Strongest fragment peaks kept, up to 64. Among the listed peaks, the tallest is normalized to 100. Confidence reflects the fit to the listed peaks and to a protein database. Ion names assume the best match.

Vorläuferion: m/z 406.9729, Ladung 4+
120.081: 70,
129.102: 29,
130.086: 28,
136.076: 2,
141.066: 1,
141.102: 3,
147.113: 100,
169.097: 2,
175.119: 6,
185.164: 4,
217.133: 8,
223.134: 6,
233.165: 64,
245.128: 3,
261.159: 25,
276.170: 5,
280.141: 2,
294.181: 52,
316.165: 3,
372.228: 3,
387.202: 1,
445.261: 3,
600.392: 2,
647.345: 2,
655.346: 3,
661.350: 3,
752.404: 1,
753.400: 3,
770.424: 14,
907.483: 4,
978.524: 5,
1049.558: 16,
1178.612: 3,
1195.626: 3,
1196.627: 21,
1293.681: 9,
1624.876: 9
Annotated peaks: {"175.119": "y1", "130.086": "y3+++", "445.261": "y4", "223.134": "y4++", "770.424": "y7", "907.483": "y8", "978.524": "y9", "1049.558": "y10", "1196.627": "y11", "1293.681": "y12", "261.159": "b2", "753.400": "y7-NH3", "1178.612": "y11-H2O", "233.165": "a2", "1624.876": "prec", "141.102": "internal AP-CO", "169.097": "internal AP", "217.133": "internal PF-CO", "245.128": "internal PF", "280.141": "internal AAH", "316.165": "internal APF", "387.202": "internal APFA", "120.081": "imm(F)"}
Candidate: FLAPFAAHPLDGGRR
Reliability: 99%
Other candidates: n/a
Mods: none | Molecular formula: C75H113N23O18 | Calculated mass: 1623.8634 Da | Mass error: -0.6 ppm | Matched intensity: 59% | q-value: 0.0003 | Protein: Transmembrane protein 132A (TMEM132A, Q24JP5) | Observed mass: 1623.862 Da

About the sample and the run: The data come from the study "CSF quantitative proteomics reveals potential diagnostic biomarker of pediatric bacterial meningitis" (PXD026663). The sample was prepared from Homo sapiens. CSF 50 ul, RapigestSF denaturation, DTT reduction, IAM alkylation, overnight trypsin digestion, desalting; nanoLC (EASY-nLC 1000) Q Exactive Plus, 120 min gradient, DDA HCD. Experimental condition: material: cerebrospinal fluid. The proteins underwent trypsin digestion. Fragment m/z values are singly charged equivalents where a charge could be assigned, and as recorded otherwise.